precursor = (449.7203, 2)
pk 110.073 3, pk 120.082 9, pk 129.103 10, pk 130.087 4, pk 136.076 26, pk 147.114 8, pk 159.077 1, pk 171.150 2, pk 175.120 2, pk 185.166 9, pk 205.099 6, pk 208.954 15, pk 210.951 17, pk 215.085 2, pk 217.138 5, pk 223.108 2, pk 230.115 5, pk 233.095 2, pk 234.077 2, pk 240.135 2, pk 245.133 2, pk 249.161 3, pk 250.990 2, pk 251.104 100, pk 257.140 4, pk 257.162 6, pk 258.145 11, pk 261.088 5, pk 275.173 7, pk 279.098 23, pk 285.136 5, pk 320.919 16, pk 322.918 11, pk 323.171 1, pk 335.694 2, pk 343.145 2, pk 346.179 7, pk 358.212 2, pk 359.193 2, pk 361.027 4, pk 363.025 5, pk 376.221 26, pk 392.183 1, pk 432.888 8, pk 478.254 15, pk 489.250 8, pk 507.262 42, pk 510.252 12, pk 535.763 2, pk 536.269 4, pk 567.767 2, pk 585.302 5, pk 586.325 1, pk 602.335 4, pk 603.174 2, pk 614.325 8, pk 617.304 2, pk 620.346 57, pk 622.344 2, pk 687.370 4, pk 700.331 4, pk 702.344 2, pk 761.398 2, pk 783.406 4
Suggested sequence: N(+0.98)YIMTQK - very high
Elemental formula: C39H63N9O13S
Monoisotopic mass: 897.4266 Da
Error: -0.6 ppm
From protein: 3-keto-steroid reductase/17-beta-hydroxysteroid dehydrogenase 7 (HSD17B7, P56937)
Precursor neutral mass: 897.426 Da
Peak assignments: 147.114 (y1); 275.173 (y2); 376.221 (y3); 507.262 (y4); 620.346 (y5); 783.406 (y6); 279.098 (b2); 392.183 (b3); 129.103 (y1-H2O); 130.087 (y1-NH3); 257.162 (y2-H2O); 258.145 (y2-NH3); 358.212 (y3-H2O); 359.193 (y3-NH3); 489.250 (y4-H2O); 602.335 (y5-H2O); 261.088 (b2-H2O); 251.104 (a2); 215.085 (int(MT-H2O)); 217.138 (int(IM-CO)); 230.115 (int(TQ)); 233.095 (int(MT)); 245.133 (int(IM)); 346.179 (int(IMT)); 136.076 (imm(Y))

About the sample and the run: The origin of the sample is Homo sapiens. Enzymatic digestion was performed using trypsin. Fragmentation = HCD.